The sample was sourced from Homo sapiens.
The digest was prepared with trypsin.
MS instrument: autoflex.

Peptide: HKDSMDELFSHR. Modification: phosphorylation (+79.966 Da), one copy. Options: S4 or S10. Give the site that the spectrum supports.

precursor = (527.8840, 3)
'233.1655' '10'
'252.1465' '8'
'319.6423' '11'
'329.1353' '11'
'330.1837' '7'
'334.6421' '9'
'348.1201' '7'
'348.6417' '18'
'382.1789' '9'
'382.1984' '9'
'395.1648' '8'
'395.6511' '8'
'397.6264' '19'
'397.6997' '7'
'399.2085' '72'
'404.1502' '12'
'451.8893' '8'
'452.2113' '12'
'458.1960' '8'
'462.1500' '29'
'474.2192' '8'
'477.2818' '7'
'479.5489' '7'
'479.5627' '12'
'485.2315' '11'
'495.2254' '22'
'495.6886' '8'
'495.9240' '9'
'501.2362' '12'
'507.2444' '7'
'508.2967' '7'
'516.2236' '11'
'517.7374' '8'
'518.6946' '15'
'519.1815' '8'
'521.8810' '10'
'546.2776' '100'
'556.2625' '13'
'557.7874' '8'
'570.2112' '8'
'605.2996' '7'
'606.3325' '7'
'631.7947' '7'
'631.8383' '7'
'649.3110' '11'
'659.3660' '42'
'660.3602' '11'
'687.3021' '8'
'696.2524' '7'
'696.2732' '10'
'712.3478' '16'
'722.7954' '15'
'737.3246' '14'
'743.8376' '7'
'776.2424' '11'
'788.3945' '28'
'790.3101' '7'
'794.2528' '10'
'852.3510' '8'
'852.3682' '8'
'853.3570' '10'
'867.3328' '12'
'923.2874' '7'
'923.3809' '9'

Placement on S4 fits y3 at 399.2085, y4 at 546.2776 and y5 at 659.3660; placement on S10 does not. Site: S4. Peptide: HKDS(ph)MDELFSHR.

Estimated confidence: 99%
Fragment matches:
m/z 330.1837: y5 2+
m/z 348.6417: b6-H3PO4 2+
m/z 382.1789: y3-NH3
m/z 397.6264: b6 2+
m/z 399.2085: y3
m/z 452.2113: y7 2+
m/z 462.1500: b7 2+
m/z 495.2254: prec-H3PO4 3+
m/z 517.7374: y8 2+
m/z 518.6946: b8 2+
m/z 521.8810: prec-H2O 3+
m/z 546.2776: y4
m/z 659.3660: y5
m/z 696.2732: b6-H3PO4
m/z 722.7954: y11 2+
m/z 776.2424: b6-H2O
m/z 788.3945: y6
m/z 794.2528: b6
m/z 923.2874: b7